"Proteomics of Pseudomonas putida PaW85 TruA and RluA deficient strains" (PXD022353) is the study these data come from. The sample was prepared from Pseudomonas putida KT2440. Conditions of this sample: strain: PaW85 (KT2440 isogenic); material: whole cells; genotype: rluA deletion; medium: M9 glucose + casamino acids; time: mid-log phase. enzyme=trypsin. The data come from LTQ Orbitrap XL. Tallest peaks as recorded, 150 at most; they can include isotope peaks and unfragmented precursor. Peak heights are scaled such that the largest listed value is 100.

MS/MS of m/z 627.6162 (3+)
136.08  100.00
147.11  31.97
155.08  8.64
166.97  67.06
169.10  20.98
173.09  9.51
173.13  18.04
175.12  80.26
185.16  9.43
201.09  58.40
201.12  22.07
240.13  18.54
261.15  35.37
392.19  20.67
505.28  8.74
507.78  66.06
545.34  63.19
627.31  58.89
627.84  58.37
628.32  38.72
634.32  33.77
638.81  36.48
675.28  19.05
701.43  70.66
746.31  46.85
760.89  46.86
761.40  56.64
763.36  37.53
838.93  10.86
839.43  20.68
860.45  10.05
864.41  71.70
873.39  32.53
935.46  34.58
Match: NNM[+15.9949]VEAAAEATEELMNK
Conf.: 0.99
Other candidates: none in contention
Error: -1.3 ppm | Cleavages seen: 9 of 16 | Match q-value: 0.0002 | Taxon: Pseudomonas putida | Order taken from the database: N1-A6, A8-A10
Annotation:
y1	147.11
y2	261.15
y3	392.19
y4	505.28
y5	634.32
y6	763.36
y7	864.41
b6	675.28
b7	746.31